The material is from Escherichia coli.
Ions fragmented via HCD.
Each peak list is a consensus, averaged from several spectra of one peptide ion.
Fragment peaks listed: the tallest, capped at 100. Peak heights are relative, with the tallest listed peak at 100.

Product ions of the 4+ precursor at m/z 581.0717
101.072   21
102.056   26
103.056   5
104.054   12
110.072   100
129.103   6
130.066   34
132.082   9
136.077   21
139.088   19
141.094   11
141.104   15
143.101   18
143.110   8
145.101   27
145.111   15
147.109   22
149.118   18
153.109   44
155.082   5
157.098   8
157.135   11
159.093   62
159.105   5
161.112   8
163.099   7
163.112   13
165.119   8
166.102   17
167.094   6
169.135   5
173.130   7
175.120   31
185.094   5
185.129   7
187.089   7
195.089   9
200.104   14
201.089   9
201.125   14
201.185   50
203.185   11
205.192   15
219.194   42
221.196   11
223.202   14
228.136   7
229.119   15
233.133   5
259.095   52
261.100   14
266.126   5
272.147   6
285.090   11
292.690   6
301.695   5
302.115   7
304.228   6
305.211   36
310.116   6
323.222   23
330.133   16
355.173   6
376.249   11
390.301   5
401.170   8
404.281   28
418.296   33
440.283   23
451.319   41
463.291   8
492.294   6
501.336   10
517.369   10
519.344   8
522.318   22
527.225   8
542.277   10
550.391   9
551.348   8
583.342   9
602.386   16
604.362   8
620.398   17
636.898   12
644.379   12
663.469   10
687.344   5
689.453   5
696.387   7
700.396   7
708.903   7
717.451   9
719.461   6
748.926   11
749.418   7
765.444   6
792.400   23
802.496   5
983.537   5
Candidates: {"[+304.2054]-WWDLEGEFK[+304.2054]PLHR": "99%"}
Molecular formula: C96[13C]14H161N27[15N]2O26 | Theoretical neutral mass: 2320.2578 Da | Backbone bonds with an ion: 6 of 12 | Protein's organism: Escherichia coli
Ion assignments:
102.056  E immonium
110.072  H immonium
159.093  W immonium
175.120  y1
305.211  tag ion
522.318  y4
551.348  y6++
644.379  y8++
700.396  y9-NH3++
708.903  y9++
765.444  y10++
792.400  b3